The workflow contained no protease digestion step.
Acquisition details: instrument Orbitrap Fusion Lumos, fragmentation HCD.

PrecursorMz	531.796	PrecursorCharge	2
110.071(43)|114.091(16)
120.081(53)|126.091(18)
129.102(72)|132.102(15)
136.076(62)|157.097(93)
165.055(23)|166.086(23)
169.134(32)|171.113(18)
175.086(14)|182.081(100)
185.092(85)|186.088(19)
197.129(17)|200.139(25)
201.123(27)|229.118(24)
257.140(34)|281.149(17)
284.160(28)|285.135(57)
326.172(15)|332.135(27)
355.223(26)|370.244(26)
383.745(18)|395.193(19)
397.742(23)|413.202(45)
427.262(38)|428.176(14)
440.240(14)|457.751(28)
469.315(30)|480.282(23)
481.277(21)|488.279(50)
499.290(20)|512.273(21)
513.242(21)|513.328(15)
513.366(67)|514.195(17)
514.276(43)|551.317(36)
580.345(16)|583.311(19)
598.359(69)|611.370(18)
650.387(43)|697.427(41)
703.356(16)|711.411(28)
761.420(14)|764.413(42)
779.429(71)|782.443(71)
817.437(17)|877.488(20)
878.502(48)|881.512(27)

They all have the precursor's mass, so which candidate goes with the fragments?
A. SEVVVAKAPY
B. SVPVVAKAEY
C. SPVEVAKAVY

Option C. Matches among the b and y ions: 3 for A, 5 for B and 16 for C.

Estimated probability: 99%
Fragment ions:
136.076 → imm Y
157.097 → a2
169.134 → int(PV-CO)
171.113 → int(VA)
182.081 → y1
185.092 → b2
197.129 → int(PV)
200.139 → int(AK)
201.123 → int(VE-CO)
229.118 → int(VE)
281.149 → y2
284.160 → b3
326.172 → int(PVE)
370.244 → int(VAKA)
395.193 → b4-H2O
413.202 → b4
480.282 → y4
488.279 → y9^2
512.273 → b5
551.317 → y5
583.311 → b6
650.387 → y6
711.411 → b7
761.420 → y7-H2O
779.429 → y7
782.443 → b8
878.502 → y8
881.512 → b9